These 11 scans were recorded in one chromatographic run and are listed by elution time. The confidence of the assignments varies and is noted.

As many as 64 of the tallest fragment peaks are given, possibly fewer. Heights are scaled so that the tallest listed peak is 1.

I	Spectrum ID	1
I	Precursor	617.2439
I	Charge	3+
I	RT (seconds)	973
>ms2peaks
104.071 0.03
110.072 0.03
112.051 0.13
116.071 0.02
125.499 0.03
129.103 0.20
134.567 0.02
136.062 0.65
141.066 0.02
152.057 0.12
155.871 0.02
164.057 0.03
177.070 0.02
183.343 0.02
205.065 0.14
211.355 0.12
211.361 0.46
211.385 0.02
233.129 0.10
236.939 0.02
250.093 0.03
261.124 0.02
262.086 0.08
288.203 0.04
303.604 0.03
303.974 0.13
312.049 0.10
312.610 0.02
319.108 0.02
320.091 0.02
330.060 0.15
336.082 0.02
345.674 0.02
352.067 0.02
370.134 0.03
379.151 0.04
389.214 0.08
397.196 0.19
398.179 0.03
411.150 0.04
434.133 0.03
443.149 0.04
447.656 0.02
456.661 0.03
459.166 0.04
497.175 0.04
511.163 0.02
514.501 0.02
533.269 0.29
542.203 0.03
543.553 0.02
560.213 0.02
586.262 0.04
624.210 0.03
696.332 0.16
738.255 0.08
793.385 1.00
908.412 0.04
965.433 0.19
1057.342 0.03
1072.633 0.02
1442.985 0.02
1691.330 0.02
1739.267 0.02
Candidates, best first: {"M[Oxidation]GGGGTM[Dioxidation]NMGDPYGSGGQK": "toss-up"}
Assigned peaks:
  129.103 y1-H2O
  141.066 b2-CH4SO
  177.070 a2
  205.065 b2
  233.129 internal-PY-CO
  261.124 internal-PY
  262.086 b3
  319.108 b4
  389.214 y4
  397.196 y8²⁺
  459.166 b6-H2O
  533.269 y6
  696.332 y7
  793.385 y8
  908.412 y9
  965.433 y10
  1057.342 b11

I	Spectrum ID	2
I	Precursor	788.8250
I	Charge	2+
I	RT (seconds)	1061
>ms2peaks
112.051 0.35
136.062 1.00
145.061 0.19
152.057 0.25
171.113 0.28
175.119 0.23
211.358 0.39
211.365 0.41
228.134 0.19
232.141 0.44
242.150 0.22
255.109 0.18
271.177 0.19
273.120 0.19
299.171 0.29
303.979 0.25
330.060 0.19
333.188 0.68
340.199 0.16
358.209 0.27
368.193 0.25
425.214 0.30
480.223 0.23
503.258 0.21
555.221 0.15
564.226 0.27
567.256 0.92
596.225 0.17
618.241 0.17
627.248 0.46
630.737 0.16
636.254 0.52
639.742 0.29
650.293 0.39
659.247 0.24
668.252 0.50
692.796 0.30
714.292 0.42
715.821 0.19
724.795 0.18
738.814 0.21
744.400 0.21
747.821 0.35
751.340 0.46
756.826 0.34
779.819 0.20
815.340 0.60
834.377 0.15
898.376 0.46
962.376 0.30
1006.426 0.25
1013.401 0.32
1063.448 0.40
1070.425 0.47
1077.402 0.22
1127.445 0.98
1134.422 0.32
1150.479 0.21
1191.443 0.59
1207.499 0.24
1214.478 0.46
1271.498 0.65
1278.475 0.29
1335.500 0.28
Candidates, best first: {"AGLGSGGDM[Dioxidation]TMSM[Oxidation]TGR": "toss-up", "AGLGSGGDMTM[Dioxidation]SM[Oxidation]TGR": "long shot"}
The doubt is over which residue is modified.
Assigned peaks for the leading candidate:
  175.119 y1
  228.134 internal-GLG
  232.141 y2
  242.150 b3
  271.177 a4
  299.171 b4
  333.188 y3
  368.193 b5-H2O
  425.214 b6-H2O
  480.223 y4
  503.258 y5-CH4SO
  564.226 y11-CH4SO²⁺
  567.256 y5
  596.225 y11²⁺
  630.737 y12-H2O²⁺
  636.254 y13-CH4SO²⁺
  639.742 y12²⁺
  659.247 y13-H2O²⁺
  668.252 y13²⁺
  692.796 y14-CH4SO²⁺
  724.795 y14²⁺
  756.826 parent-CH4SO²⁺
  779.819 parent-H2O²⁺
  898.376 y8-CH4SO
  962.376 y8
  1013.401 y9-CH4SO
  1070.425 y10-CH4SO
  1077.402 y9
  1127.445 y11-CH4SO
  1134.422 y10
  1191.443 y11
  1214.478 y12-CH4SO
  1271.498 y13-CH4SO
  1278.475 y12
  1335.500 y13

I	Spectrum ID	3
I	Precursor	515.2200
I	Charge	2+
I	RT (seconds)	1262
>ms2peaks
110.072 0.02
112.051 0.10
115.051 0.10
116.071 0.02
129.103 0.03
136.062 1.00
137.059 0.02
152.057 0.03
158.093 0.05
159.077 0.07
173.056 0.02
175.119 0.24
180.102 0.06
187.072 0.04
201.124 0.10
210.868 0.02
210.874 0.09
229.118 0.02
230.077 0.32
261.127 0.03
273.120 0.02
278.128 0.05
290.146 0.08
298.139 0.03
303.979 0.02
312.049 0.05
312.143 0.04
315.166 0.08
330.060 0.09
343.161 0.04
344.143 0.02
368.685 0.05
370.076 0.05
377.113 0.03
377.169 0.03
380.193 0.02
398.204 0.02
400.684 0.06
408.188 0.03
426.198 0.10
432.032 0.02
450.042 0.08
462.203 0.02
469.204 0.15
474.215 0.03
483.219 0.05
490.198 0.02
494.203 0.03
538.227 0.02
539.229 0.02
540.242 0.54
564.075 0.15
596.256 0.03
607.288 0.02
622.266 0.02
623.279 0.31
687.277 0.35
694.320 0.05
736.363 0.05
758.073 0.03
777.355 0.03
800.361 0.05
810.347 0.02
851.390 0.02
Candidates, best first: {"GGDLM[Dioxidation]AYDR": "very likely"}
Elemental formula: C41H64N12O17S
Mass error: +2.1 ppm
Assigned peaks:
  115.051 b2
  158.093 y1-NH3
  175.119 y1
  230.077 b3
  273.120 y2-NH3
  290.146 y2
  315.166 a4
  343.161 b4
  344.143 y5²⁺
  400.684 y6²⁺
  687.277 y5
  800.361 y6

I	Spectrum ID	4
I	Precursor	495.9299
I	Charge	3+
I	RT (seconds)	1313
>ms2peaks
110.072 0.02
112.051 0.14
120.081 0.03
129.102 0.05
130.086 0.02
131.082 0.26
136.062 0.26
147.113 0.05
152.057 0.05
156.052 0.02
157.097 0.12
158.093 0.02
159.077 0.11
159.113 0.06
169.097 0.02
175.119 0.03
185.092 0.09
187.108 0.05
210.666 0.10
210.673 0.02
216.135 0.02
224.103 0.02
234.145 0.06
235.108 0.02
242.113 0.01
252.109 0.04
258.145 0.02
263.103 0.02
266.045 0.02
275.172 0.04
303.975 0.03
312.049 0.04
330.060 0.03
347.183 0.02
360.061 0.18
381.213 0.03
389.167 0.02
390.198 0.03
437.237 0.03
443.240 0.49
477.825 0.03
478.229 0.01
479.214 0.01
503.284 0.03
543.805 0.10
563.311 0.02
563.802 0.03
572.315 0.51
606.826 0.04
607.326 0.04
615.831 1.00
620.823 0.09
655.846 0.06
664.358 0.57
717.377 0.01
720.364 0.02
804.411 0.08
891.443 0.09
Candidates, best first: {"SAPSGPVR[Methyl]SSSGLGGR": "toss-up"}
Assigned peaks:
  131.082 a2
  157.097 internal-PS-CO
  158.093 y1-NH3
  159.077 b2
  169.097 internal-AP
  175.119 y1
  185.092 internal-PS
  224.103 internal-PSG-H2O
  242.113 internal-PSG
  258.145 internal-SGL
  443.240 y14³⁺
  543.805 y11²⁺
  563.311 y12-H2O²⁺
  563.802 y12-NH3²⁺
  572.315 y12²⁺
  606.826 y13-H2O²⁺
  607.326 y13-H2O²⁺+i
  615.831 y13²⁺
  655.846 y14-NH3²⁺
  664.358 y14²⁺
  720.364 y8

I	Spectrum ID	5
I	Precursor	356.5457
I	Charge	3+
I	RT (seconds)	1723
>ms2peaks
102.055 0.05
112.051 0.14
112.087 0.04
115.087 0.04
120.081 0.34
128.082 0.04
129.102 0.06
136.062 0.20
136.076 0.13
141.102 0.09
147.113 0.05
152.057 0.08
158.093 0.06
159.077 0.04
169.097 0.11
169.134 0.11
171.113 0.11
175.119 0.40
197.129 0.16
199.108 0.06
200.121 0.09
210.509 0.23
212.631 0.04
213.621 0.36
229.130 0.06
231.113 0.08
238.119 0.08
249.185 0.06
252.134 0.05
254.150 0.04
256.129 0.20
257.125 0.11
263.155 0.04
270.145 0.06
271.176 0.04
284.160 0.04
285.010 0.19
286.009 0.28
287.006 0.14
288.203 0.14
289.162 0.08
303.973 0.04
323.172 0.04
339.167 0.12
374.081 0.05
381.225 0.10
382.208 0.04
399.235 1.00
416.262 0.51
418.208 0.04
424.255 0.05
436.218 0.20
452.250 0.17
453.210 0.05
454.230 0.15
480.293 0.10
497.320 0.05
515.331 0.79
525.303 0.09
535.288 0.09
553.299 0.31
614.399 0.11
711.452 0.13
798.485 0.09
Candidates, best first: {"TPASPVVQIR": "likely"}
Assigned peaks:
  112.087 imm. R-NH3
  141.102 internal-PA-CO
  158.093 y1-NH3
  159.077 internal-AS
  169.097 internal-PA
  169.134 internal-PV-CO
  171.113 a2
  175.119 y1
  197.129 internal-PV
  199.108 b2
  200.121 y3-NH3²⁺
  238.119 internal-PAS-H2O
  252.134 b3-H2O
  256.129 internal-PAS
  270.145 b3
  271.176 y2-NH3
  284.160 internal-SPV
  288.203 y2
  339.167 b4-H2O
  399.235 y3-NH3
  416.262 y3
  424.255 internal-PVVQ
  436.218 b5-H2O
  452.250 internal-PASPV
  454.230 b5
  497.320 y4-H2O
  515.331 y4
  525.303 a6
  535.288 b6-H2O
  553.299 b6
  614.399 y5
  711.452 y6
  798.485 y7

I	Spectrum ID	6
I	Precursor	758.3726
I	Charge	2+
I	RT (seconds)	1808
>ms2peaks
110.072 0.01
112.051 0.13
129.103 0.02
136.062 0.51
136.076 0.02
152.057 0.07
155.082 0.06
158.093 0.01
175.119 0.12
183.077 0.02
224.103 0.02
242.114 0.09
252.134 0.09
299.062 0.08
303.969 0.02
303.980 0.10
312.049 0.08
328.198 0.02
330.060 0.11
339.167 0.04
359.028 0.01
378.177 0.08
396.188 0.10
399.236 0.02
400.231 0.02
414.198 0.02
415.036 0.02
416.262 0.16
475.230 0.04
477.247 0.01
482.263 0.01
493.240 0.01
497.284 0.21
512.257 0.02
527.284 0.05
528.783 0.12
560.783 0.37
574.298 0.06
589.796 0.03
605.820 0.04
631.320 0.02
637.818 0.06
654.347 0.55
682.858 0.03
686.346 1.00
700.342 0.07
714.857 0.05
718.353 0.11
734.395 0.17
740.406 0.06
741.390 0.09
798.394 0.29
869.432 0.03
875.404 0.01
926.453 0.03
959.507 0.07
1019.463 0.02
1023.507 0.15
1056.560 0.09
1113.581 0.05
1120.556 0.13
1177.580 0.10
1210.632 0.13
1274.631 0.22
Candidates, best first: {"SGPPGPPGAP[Oxidation]GMPPGGR[Methyl]": "long shot", "SGPPGPPGAPGM[Oxidation]PPGGR[Methyl]": "long shot"}
The doubt is over which residue is modified.
Assigned peaks for the leading candidate:
  155.082 internal-GP
  224.103 b3-H2O
  242.114 b3
  252.134 internal-GPP
  339.167 b4
  378.177 b5-H2O
  396.188 b5
  400.231 y4
  475.230 b6-H2O
  477.247 internal-PGPPGA
  493.240 b6
  497.284 y5
  512.257 y11²⁺
  560.783 y12²⁺
  637.818 y14²⁺
  686.346 y15²⁺
  700.342 b9-H2O
  714.857 y16²⁺
  718.353 b9
  798.394 y8
  869.432 y9
  926.453 y10
  1019.463 b12
  1023.507 y11
  1120.556 y12
  1177.580 y13
  1274.631 y14

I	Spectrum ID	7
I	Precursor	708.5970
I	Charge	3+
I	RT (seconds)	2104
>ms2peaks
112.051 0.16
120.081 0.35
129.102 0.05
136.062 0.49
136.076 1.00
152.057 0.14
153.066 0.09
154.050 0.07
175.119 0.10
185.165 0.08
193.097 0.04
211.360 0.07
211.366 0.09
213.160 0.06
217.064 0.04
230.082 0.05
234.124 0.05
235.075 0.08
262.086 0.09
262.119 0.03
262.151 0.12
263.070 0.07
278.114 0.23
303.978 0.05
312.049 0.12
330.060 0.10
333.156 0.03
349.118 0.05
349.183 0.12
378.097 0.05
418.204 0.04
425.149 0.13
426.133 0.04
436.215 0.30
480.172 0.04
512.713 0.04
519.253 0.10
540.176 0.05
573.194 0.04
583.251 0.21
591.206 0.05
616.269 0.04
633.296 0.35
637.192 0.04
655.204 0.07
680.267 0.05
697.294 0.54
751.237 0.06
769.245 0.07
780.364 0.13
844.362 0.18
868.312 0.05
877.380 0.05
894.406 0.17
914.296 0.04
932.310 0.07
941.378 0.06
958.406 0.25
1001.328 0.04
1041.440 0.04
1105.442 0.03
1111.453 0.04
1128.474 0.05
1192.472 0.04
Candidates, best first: {"GGYM[Oxidation]DDGGYSM[Dioxidation]NFNMSSSR": "toss-up", "GGYM[Oxidation]DDGGYSMNFNM[Dioxidation]SSSR": "toss-up"}
The doubt is over which residue is modified.
Assigned peaks for the leading candidate:
  120.081 imm. F
  136.076 imm. Y
  175.119 y1
  262.151 y2
  278.114 b3
  349.183 y3
  378.097 internal-M[Oxidation]DD
  418.204 y4-H2O
  425.149 b4
  426.133 internal-YM[Oxidation]D
  436.215 y4
  540.176 b5
  591.206 b6-CH4SO
  637.192 b6-H2O
  655.204 b6
  751.237 b8-H2O
  769.245 b8
  868.312 b9-CH4SO
  914.296 b9-H2O
  932.310 b9
  1001.328 b10-H2O
  1105.442 y9
  1192.472 y10

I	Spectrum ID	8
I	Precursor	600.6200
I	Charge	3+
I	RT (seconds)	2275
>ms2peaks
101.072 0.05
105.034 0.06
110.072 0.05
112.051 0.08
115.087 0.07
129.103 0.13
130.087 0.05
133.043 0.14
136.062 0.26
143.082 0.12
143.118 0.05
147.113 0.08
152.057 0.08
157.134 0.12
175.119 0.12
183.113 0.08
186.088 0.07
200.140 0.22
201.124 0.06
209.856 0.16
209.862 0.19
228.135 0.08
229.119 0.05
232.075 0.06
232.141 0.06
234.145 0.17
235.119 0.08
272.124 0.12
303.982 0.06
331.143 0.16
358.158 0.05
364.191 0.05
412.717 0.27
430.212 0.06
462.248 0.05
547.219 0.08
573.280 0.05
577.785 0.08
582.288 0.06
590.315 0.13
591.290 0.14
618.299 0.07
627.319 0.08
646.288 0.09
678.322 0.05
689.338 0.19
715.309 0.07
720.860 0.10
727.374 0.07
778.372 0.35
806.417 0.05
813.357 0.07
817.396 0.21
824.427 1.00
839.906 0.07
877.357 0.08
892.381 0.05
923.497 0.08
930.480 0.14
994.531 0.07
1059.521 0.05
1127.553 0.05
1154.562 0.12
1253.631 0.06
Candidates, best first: {"M[Oxidation]N[Deamidated]GQVVC[Carbamidomethyl]AVPHNLESK": "very likely"}
Elemental formula: C74H122N22O26S2
Mass error: +2.2 ppm
Assigned peaks:
  101.072 imm. Q
  110.072 imm. H
  129.103 y1-H2O
  130.087 y1-NH3
  133.043 imm. C(cam)
  147.113 y1
  234.145 y2
  331.143 internal-VC[Carbamidomethyl]A
  364.191 y6²⁺
  412.717 y7²⁺
  430.212 internal-VVC[Carbamidomethyl]A
  462.248 y8²⁺
  547.219 b5
  577.785 y10²⁺
  582.288 b6-CH4SO
  590.315 y5
  591.290 internal-PHNLE
  627.319 y11²⁺
  646.288 b6
  678.322 internal-PHNLES
  727.374 y6
  806.417 y7-H2O
  813.357 b8-CH4SO
  824.427 y7
  877.357 b8
  923.497 y8
  994.531 y9
  1154.562 y10
  1253.631 y11

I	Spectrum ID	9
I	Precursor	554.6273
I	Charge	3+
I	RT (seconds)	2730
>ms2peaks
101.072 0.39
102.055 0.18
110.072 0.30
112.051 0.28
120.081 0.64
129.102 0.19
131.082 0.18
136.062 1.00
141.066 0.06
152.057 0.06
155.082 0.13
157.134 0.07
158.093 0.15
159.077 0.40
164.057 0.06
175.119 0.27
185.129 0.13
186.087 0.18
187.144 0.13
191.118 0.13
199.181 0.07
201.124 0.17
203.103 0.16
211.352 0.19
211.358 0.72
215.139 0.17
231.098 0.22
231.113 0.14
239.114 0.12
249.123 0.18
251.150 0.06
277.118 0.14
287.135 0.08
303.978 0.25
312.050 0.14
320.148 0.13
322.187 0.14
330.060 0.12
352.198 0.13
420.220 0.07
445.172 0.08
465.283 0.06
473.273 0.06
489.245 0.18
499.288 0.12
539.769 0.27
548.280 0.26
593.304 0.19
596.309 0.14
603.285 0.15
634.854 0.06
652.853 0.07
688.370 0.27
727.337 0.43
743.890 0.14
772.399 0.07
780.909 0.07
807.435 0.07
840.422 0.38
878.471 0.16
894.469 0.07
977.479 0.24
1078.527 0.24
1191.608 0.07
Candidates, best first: none found

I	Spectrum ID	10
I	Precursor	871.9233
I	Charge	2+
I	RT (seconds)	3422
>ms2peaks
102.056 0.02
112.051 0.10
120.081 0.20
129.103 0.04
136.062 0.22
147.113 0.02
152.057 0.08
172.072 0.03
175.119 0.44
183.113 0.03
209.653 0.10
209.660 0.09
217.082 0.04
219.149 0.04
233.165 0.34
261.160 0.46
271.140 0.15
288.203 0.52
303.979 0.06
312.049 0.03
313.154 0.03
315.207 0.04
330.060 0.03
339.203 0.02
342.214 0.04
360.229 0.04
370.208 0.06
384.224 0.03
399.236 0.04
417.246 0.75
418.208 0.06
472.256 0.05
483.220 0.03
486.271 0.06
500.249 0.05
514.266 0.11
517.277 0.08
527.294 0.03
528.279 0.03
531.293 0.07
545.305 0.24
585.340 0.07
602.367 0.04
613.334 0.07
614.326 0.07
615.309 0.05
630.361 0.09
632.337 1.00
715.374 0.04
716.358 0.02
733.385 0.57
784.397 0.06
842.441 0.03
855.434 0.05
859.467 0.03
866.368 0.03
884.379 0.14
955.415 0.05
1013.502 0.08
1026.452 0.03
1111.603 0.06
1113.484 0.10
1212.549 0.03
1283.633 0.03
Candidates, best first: {"IFVGNVSAAC[Trioxidation]TSQELR": "very likely"}
Elemental formula: C72H119N21O27S
Mass error: +0.9 ppm
Assigned peaks:
  102.056 imm. E
  120.081 imm. F
  172.072 internal-GN
  175.119 y1
  233.165 a2
  261.160 b2
  271.140 internal-VGN
  288.203 y2
  342.214 b3-H2O
  360.229 b3
  370.208 internal-VGNV
  399.236 b4-H2O
  417.246 b4
  418.208 internal-FVGN
  514.266 b5-NH3
  527.294 y4-H2O
  528.279 y4-NH3
  531.293 b5
  545.305 y4
  602.367 a6
  613.334 b6-NH3
  614.326 y5-H2O
  615.309 y5-NH3
  630.361 b6
  632.337 y5
  715.374 y6-H2O
  716.358 y6-NH3
  733.385 y6
  842.441 b9-NH3
  859.467 b9
  866.368 y7-H2O
  884.379 y7
  955.415 y8
  1026.452 y9
  1113.484 y10
  1212.549 y11

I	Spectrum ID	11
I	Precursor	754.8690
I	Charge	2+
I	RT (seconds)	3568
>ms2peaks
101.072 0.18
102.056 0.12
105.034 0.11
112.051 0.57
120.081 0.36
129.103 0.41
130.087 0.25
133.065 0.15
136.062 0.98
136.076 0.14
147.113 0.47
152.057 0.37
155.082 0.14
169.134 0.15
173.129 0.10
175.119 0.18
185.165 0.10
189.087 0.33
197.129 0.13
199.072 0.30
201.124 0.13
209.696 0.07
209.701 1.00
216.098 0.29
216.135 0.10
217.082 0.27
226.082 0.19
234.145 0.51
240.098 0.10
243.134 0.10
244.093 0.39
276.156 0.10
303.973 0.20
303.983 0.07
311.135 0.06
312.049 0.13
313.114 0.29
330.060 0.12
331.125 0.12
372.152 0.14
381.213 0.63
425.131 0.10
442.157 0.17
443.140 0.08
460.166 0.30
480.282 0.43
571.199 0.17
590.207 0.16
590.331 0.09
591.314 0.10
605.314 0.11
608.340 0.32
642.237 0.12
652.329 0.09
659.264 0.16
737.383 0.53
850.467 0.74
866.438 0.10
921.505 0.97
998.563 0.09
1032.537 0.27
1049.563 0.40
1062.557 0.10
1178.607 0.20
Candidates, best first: {"DTNEQALEQVFSK": "near certain"}
Elemental formula: C64H101N17O25
Mass error: +5.3 ppm
Termini: one end was not made by the enzyme
Assigned peaks:
  101.072 imm. Q
  102.056 imm. E
  120.081 imm. F
  129.103 y1-H2O
  130.087 y1-NH3
  147.113 y1
  189.087 a2
  199.072 b2-H2O
  216.098 internal-TN
  216.135 y2-H2O
  217.082 b2
  226.082 internal-NE-H2O
  234.145 y2
  243.134 internal-LE
  244.093 internal-NE
  313.114 b3-H2O
  331.125 b3
  372.152 internal-NEQ
  381.213 y3
  442.157 b4-H2O
  443.140 b4-NH3
  460.166 b4
  480.282 y4
  571.199 b5-NH3
  590.331 y5-H2O
  591.314 y5-NH3
  608.340 y5
  642.237 b6-NH3
  659.264 b6
  737.383 y6
  850.467 y7
  921.505 y8
  1032.537 y9-NH3
  1049.563 y9
  1178.607 y10

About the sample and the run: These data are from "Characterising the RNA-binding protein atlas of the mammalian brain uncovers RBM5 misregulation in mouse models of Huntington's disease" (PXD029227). In terms of species, the sample is from Mus musculus. Sample details: material: brain hemisphere dissociated cells; genotype: wild type (R6/2 littermate); treatment: UV cross-linked (254 nm); extract: oligo(dT) pull-down of RNA-bound peptides; method: Q Exactive HF, C18 nanoLC, DDA. Proteins were proteolysed with trypsin. Method used for fragmentation: HCD.